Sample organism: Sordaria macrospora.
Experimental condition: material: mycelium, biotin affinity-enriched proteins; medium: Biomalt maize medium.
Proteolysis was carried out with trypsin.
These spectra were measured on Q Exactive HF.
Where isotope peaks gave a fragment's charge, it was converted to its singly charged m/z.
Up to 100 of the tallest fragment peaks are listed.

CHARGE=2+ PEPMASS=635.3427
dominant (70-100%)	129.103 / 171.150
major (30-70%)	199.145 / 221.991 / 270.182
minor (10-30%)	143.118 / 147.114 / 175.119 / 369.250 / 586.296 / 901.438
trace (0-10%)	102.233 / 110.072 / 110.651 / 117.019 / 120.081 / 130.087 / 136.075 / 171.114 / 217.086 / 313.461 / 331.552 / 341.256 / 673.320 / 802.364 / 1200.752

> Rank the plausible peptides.
1) VVAVVESPQGER, probability 0.99

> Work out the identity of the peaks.
175.119 [y(1)] | 586.296 [y(5)] | 802.364 [y(7)] | 901.438 [y(8)] | 199.145 [b(2)] | 270.182 [b(3)] | 369.250 [b(4)] | 171.150 [a(2)] | 341.256 [a(4)] | 143.118 [VA-CO internal] | 171.114 [VA internal]